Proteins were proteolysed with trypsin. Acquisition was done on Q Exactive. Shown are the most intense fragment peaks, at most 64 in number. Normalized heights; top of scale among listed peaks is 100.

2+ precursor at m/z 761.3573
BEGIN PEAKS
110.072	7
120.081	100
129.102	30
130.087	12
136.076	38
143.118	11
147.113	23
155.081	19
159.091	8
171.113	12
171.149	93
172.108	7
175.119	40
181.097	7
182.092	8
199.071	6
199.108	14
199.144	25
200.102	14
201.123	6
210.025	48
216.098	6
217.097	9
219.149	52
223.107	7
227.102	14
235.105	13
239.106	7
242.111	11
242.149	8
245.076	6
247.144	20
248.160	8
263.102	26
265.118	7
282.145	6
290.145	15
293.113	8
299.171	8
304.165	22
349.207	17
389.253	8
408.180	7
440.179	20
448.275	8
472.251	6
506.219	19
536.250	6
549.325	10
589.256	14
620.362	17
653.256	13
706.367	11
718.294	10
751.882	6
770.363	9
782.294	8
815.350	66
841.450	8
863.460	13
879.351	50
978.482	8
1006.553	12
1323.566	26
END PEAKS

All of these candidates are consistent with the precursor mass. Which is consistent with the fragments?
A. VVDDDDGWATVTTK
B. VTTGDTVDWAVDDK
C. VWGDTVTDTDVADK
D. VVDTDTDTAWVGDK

Result: A, VVDDDDGWATVTTK. Looking at matched b and y ions, we get 10 for A, 2 for B, 1 for C and 3 for D.

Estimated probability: 99%
Peaks accounted for:
171.149  a(2)
129.102  y(1)-H2O
1323.566  y(12)
199.144  b(2)
147.113  y(1)
620.362  y(6)
349.207  y(3)
863.460  y(8)
130.087  y(1)-NH3
549.325  y(5)
248.160  y(2)
159.091  immonium W
978.482  y(9)
448.275  y(4)